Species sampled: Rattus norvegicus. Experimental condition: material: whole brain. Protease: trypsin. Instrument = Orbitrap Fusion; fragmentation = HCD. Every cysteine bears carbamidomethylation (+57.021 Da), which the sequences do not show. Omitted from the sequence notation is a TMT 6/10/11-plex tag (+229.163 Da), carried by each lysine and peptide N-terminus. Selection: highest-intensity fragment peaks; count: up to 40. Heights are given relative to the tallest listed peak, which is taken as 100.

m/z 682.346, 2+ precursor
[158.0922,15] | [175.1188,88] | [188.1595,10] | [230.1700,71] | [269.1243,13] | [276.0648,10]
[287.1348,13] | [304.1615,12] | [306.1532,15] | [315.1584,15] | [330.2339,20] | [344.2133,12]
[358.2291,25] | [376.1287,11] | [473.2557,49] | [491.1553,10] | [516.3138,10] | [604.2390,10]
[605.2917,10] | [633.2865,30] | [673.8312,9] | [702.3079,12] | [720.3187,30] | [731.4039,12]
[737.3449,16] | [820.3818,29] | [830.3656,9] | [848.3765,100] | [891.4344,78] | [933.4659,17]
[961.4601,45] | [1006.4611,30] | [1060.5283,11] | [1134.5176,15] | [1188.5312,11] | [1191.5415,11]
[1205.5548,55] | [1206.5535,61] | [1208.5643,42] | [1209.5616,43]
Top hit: QDCSQLVER
Probability correct: 99%
Close rivals: n/a
Modified residues: only the fixed ones; Molecular formula: C52[13C]4H95N16[15N]O20S; Calculated monoisotopic mass: 1362.6765 Da; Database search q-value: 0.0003; Precursor neutral mass: 1362.677 Da
Annotation:
  158.0922 y1-NH3
  175.1188 y1
  230.1700 intact tag
  276.0648 int. DC
  287.1348 y2-NH3
  304.1615 y2
  330.2339 a1
  358.2291 b1
  376.1287 int. CSQ
  473.2557 b2
  491.1553 int. DCSQ
  516.3138 y4
  605.2917 a3
  633.2865 b3
  673.8312 parent-NH3++
  702.3079 b4-H2O
  720.3187 b4
  731.4039 y6
  820.3818 a5
  830.3656 b5-H2O
  848.3765 b5
  891.4344 y7
  933.4659 a6
  961.4601 b6
  1006.4611 y8
  1060.5283 b7